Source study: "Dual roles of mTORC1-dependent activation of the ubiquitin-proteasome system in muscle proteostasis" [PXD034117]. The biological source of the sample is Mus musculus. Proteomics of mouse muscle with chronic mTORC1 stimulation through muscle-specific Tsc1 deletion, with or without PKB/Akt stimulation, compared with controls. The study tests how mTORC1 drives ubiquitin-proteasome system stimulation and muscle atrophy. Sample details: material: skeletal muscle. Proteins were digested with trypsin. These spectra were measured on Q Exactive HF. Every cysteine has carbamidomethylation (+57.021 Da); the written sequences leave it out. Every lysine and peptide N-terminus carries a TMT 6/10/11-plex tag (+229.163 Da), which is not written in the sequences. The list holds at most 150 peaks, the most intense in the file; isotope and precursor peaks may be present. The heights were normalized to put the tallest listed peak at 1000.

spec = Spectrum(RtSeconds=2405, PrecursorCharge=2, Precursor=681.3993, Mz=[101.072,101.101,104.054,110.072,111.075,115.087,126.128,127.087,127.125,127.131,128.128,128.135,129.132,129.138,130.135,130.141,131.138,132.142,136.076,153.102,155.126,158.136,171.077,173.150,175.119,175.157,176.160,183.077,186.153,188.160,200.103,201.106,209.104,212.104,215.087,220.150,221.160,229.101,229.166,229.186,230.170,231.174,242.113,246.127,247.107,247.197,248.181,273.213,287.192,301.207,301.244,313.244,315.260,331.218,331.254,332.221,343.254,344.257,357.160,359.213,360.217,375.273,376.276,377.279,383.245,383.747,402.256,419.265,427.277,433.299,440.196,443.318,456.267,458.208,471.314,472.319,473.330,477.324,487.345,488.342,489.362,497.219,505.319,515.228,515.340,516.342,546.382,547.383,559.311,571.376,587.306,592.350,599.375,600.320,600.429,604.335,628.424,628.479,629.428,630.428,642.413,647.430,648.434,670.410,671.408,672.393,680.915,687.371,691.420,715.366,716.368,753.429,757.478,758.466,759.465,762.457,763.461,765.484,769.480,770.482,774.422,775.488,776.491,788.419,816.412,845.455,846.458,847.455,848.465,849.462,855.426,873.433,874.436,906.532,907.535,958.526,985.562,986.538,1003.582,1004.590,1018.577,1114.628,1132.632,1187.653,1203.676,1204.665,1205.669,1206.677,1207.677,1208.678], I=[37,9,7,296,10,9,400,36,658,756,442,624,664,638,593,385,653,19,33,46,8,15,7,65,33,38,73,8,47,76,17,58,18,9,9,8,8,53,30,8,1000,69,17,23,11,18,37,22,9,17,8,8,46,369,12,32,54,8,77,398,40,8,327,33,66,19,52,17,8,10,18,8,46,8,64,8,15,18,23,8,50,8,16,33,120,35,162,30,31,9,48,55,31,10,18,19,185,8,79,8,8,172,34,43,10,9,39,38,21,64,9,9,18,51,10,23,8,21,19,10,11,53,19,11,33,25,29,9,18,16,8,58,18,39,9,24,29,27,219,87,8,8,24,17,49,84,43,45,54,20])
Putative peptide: EPMQTGIK (favoured, 70%) / EPMQTGLK (outside chance, 30%)
Precursor neutral mass: 1360.784 Da
Peak labels, taking the likeliest candidate: 101.072 [imm Q], 104.054 [imm M], 126.128 [reporter], 127.125 [reporter], 127.131 [reporter], 128.128 [reporter], 128.135 [reporter], 129.132 [reporter], 129.138 [reporter], 130.135 [reporter], 130.141 [reporter], 131.138 [reporter], 132.142 [reporter 13C], 230.170 [cleaved tag], 231.174 [cleaved tag 13C], 331.218 [a1], 332.221 [a1 13C], 357.160 [internal PMQ], 359.213 [b1], 360.217 [b1 13C], 376.276 [y1], 377.279 [y1 13C], 456.267 [b2], 458.208 [internal PMQT], 489.362 [y2], 515.228 [internal PMQTG], 546.382 [y3], 547.383 [y3 13C], 559.311 [a3], 587.306 [b3], 647.430 [y4], 648.434 [y4 13C], 672.393 [p-18(2+)], 687.371 [a4], 715.366 [b4], 716.368 [b4 13C], 757.478 [y5-18], 758.466 [y5-17], 759.465 [y5-17 13C], 775.488 [y5], 776.491 [y5 13C], 788.419 [a5], 816.412 [b5], 855.426 [b6-18], 873.433 [b6], 874.436 [b6 13C], 906.532 [y6], 907.535 [y6 13C], 985.562 [y7-18], 1003.582 [y7], 1004.590 [y7 13C]